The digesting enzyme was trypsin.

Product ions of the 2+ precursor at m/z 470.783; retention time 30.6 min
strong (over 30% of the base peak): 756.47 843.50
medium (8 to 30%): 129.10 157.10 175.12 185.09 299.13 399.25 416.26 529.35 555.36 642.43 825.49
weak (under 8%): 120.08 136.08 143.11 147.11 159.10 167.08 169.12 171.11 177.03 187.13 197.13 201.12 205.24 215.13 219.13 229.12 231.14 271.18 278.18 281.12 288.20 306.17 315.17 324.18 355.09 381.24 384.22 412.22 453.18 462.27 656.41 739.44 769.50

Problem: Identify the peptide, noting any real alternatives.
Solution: PSNLLQLR
Probability: 99%

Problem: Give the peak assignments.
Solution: 843.50 y7 | 756.47 y6 | 529.35 y4 | 157.10 a2 | 642.43 y5 | 185.09 b2 | 416.26 y3 | 299.13 b3 | 825.49 y7-H2O | 175.12 y1 | 281.12 b3-H2O | 462.27 precursor-NH3 2+ | 739.44 y6-NH3 | 412.22 b4 | 288.20 y2 | 384.22 a4 | 167.08 b2-H2O | 315.17 int SNL | 271.18 y2-NH3

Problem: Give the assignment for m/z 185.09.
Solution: The ion b2 gives the peak at m/z 185.09; it corresponds to the first 2 residues (PS), charge 1+.

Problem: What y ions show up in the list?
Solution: y1, y2, y3, y4, y5, y6 and y7.